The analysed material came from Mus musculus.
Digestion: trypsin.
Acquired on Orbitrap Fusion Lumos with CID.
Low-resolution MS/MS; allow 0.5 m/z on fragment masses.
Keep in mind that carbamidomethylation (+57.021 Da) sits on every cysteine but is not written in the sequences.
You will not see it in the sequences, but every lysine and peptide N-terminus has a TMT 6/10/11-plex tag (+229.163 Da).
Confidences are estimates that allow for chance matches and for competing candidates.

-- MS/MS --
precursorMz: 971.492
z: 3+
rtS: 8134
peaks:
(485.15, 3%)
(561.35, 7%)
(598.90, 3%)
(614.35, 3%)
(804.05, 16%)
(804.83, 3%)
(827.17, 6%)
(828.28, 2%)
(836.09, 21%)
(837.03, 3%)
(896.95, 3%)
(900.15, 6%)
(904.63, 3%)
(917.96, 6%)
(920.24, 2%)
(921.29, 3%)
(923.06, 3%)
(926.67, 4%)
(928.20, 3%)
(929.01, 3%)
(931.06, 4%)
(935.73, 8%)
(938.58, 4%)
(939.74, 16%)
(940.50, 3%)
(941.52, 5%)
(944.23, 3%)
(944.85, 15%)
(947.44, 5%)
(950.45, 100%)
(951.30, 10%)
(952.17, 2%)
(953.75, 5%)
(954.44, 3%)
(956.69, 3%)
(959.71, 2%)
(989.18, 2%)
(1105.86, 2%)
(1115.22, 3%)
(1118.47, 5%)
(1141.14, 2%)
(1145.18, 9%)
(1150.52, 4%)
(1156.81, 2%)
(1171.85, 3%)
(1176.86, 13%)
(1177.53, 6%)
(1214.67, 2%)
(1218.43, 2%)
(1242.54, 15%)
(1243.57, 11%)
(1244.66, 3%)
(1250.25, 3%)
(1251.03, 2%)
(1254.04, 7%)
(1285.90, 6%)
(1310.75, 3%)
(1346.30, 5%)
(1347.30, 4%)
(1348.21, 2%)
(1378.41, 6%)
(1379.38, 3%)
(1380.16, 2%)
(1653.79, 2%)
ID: LAAEAGNM(ox)TRPPTDASFNFDANK, 90%
Monoisotopic mass: 2911.4540 Da
From protein: Dystrobrevin beta (Dtnb, O70585)
Position in protein: 412-434
Measured neutral mass: 2911.454 Da
Identified fragments: 836.09 [b14(2+)], 1242.54 [y9], 1176.86 [b20(2+)], 1243.57 [y9 M+1], 561.35 [y3], 1285.90 [y22(2+)], 614.35 [b4], 1250.25 [y21(2+)], 1214.67 [y20(2+)]